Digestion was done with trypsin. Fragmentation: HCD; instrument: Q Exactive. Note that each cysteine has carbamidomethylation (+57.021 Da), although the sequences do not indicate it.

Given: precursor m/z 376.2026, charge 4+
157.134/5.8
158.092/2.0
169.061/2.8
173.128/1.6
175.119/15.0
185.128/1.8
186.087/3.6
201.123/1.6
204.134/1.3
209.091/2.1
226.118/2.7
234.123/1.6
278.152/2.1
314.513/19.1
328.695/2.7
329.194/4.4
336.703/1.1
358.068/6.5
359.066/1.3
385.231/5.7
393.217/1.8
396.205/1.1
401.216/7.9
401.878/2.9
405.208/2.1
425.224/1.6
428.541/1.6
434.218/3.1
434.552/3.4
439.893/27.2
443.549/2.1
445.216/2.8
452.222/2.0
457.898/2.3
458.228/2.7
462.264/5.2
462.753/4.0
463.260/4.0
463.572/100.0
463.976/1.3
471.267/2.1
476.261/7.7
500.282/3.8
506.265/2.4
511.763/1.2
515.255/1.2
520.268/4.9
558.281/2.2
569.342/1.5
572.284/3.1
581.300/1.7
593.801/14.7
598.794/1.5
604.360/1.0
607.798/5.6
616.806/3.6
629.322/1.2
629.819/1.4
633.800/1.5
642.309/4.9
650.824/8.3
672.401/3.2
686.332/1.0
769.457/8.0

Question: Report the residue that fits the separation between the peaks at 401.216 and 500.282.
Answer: Gap 99.066: valine (V), residue mass 99.068.

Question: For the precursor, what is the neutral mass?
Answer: Result 1500.781 Da; calc: (m/z − 1.00728) × 4.

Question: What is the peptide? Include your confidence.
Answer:
1) LANFDRERVPER: 0.99

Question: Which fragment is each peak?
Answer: 175.12 [y1]; 401.22 [y3]; 500.28 [y4]; 328.70 [y5++]; 393.22 [y6++]; 471.27 [y7++]; 314.51 [y7+++]; 401.88 [y9+++]; 439.89 [y10+++]; 463.57 [y11+++]; 185.13 [b2]; 158.09 [y1-NH3]; 462.26 [y7-H2O++]; 462.75 [y7-NH3++]; 520.27 [y8-NH3++]; 593.80 [y9-NH3++]; 650.82 [y10-NH3++]; 157.13 [a2]; 186.09 [internal-AN]

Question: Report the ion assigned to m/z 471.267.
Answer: m/z 471.267: y7++, the last 7 residues (RERVPER), charge 2+.

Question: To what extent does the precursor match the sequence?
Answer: The m/z calculates to 376.2022, so the error is +1.0 ppm.